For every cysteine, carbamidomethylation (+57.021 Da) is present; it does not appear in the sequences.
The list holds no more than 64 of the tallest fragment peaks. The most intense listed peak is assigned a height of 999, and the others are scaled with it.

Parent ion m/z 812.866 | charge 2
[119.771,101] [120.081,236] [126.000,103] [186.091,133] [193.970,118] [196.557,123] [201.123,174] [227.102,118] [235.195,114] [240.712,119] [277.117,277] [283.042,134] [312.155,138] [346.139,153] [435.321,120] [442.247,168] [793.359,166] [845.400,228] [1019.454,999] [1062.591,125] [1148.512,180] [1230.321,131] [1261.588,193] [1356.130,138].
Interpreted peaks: 793.36 = y7 | 1019.45 = y9 | 1261.59 = y11 | 277.12 = b2 | 346.14 = b3-H2O | 201.12 = internal SL | 227.10 = internal EP | 120.08 = Imm-F
Peptide: FESLEPEMNSQASR
How sure: fairly confident
Mods: none
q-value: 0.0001
Taxon: Sparus aurata
Order taken from the database: F1-E2, L4-E5, P6-E7, M8-R14

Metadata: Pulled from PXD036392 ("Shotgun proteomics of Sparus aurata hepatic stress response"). Organism of origin: Sparus aurata. Sample details: material: liver; trial: overcrowding; time: 54 days. Proteins were proteolysed with trypsin. Instrument = Q Exactive.